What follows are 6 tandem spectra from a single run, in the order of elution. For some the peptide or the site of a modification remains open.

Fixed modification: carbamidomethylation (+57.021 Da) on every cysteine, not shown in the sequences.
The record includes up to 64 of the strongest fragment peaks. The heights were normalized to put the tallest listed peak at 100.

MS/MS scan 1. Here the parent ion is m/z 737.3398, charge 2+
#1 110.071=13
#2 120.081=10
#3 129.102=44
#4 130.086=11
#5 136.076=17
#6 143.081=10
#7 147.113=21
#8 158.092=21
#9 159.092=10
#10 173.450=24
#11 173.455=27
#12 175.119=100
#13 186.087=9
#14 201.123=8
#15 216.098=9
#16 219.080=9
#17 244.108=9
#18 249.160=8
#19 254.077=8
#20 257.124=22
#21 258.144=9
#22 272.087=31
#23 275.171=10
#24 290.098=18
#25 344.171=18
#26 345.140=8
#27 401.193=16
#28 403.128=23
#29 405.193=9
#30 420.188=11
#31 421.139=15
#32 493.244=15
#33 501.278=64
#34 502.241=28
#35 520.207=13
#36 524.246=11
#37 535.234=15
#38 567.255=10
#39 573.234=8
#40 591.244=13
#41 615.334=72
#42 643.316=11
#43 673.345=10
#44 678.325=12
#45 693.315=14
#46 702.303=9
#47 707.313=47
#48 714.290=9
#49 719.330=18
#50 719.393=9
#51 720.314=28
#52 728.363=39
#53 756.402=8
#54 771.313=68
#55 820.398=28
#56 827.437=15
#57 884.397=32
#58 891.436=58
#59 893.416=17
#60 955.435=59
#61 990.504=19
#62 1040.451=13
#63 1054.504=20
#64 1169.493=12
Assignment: no peptide assigned

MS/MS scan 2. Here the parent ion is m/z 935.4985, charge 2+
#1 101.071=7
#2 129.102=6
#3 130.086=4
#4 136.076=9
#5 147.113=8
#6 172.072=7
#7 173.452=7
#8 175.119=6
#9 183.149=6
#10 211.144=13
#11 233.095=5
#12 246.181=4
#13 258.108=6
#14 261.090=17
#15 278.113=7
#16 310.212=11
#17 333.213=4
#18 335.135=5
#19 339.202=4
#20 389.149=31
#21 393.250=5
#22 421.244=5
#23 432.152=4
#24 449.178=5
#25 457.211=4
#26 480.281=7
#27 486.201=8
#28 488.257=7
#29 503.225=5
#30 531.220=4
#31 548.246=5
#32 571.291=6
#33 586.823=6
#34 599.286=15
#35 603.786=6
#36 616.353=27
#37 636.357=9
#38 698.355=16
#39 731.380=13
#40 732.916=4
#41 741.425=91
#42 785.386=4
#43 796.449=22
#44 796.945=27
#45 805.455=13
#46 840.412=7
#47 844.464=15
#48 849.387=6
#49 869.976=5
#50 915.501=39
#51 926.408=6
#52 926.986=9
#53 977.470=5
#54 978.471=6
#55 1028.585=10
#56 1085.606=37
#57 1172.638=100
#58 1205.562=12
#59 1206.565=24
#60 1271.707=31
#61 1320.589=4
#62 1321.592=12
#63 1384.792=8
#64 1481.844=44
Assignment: no peptide assigned

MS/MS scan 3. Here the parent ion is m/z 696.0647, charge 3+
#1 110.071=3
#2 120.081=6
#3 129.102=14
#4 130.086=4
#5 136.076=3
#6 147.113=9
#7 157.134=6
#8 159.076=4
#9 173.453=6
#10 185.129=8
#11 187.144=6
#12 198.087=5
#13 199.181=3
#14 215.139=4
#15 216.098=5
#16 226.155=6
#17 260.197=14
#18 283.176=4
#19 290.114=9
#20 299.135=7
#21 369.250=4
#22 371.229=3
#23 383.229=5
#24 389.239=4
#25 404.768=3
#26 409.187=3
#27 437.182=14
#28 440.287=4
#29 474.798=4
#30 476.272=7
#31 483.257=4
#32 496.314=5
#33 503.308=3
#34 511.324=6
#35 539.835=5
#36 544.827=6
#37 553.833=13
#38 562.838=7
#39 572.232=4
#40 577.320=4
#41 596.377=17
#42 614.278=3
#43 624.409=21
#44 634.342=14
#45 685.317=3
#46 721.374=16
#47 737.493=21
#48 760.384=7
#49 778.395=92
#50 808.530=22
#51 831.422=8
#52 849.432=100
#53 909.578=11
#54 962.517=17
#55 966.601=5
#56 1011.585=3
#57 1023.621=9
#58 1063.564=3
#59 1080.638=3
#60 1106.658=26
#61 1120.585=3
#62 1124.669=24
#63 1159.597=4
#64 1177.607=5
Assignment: none found

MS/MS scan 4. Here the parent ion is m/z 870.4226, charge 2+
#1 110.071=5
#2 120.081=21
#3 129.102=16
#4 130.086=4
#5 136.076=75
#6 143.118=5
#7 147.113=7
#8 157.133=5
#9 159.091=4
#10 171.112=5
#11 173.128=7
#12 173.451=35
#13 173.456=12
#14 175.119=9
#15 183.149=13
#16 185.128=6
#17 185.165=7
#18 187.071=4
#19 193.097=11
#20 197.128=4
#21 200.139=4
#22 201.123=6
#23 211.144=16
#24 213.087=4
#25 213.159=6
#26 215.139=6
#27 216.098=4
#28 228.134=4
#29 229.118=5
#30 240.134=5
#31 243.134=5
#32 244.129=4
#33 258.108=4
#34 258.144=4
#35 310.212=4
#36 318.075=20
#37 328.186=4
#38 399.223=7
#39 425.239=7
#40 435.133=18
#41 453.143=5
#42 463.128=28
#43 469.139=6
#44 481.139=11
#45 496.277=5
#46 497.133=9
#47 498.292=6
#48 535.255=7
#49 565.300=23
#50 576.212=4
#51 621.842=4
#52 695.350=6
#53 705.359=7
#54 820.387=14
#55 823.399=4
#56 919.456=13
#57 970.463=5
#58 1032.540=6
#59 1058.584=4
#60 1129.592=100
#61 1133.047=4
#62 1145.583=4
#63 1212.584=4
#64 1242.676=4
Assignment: EQNRLEEAM[+15.9949]ALYEK
Confidence: tentative, 40%
Interpreted peaks: 136.076 [imm(Y)] | 129.102 [y1-H2O+] | 147.113 [y1+] | 970.463 [b8+] | 1212.584 [y10+] | 823.399 [y7-H2O+] | 130.086 [y1-NH3+] | 258.108 [b2+] | 258.144 [y2-H2O+]

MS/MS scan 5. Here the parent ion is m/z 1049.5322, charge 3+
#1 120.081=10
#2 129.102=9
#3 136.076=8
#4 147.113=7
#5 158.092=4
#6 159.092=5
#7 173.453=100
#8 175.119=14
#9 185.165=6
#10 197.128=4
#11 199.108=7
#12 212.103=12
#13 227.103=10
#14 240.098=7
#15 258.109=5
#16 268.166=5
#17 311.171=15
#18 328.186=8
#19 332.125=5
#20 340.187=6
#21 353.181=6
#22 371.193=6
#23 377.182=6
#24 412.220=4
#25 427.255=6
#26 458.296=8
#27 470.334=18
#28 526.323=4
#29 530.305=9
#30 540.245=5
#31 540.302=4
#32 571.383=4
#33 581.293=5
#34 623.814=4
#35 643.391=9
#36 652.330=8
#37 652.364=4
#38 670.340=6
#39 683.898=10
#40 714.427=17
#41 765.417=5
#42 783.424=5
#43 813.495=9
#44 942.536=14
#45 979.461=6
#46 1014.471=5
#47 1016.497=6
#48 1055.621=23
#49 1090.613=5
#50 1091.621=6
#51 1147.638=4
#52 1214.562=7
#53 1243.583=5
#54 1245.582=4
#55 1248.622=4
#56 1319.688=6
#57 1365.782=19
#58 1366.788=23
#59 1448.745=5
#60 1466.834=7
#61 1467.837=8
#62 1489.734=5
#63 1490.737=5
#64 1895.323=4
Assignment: not identified

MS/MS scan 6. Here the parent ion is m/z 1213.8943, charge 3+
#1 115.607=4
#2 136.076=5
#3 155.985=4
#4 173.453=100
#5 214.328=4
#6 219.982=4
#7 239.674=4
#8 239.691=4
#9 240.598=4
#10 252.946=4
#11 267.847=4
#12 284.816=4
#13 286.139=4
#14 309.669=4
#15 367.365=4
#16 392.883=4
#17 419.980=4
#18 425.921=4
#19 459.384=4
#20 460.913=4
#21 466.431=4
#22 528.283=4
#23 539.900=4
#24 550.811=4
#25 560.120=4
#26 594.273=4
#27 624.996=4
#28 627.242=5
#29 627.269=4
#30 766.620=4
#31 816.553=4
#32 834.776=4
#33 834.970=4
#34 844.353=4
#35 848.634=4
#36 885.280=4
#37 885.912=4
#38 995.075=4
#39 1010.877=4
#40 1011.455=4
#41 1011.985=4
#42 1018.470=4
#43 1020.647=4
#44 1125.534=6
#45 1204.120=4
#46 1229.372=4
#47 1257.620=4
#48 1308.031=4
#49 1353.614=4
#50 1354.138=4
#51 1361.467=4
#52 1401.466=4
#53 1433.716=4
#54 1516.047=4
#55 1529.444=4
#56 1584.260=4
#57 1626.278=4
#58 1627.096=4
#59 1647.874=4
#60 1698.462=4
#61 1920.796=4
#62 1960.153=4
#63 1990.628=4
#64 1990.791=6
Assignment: not identified

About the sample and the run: The study's record names Sulfurospirillum multivorans and Sulfurospirillum cavolei NBRC 109482. Sample conditions: material: cells; extract: crude extract, short SDS gel cleanup. Digestion protease: trypsin. Mass spectrometer Orbitrap Fusion, fragmentation HCD.